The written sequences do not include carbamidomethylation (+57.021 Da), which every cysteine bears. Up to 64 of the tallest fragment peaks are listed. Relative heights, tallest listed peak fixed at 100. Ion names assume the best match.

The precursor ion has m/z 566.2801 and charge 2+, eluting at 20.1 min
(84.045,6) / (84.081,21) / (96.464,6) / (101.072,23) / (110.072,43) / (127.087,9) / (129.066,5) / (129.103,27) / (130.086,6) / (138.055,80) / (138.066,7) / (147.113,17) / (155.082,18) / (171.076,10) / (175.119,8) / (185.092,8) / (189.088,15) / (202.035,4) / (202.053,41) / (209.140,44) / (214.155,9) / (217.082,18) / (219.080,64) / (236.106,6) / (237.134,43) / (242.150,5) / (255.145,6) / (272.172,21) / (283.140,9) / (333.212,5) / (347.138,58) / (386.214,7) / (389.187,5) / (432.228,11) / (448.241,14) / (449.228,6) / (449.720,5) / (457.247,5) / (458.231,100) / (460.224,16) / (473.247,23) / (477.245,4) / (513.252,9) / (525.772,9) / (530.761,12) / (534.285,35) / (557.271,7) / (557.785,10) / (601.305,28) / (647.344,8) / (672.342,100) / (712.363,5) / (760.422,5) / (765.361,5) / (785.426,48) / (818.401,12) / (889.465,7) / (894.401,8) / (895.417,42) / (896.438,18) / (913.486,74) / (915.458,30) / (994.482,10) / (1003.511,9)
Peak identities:
imm(Q-NH3)	84.045
imm(Q)	101.072
b2-CH4SO	155.082
y1	175.119
b2	219.080
y2-NH3	255.145
y2	272.172
b3-CH4SO	283.140
b3	347.138
y3	386.214
int(M(ox)QI)	389.187
a4	432.228
y8-H2O++	448.241
y8++	457.247
b4	460.224
y4	473.247
b5-H2O	513.252
y9++	530.761
parent-CH4SO++	534.285
parent-H2O++	557.271
y5	601.305
y6	672.342
y7	785.426
y8	913.486
Best hit: AM(ox)QIAQSNPR - fairly high, 90%
PTMs: oxidation on M2
Intensity explained: 46%
Cleavages seen: 9 of 9
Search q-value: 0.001
Protein match: T-complex protein 1 subunit epsilon (WBGene00109348, A0A2A6BJC2)
Taxon: Pristionchus pacificus
Neutral mass: 1130.546 Da
Order not shown by the fragments: none

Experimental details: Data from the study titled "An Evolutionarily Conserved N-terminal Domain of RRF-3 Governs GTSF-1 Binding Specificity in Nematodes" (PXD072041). The study covers Caenorhabditis briggsae and Pristionchus pacificus. The sample: material: whole animals (gravid adults); genotype: wild type; treatment: IgG control (rabbit IgG); time: adult; extract: immunoprecipitation. Digest: trypsin. Data were collected with HCD fragmentation on Q Exactive Plus.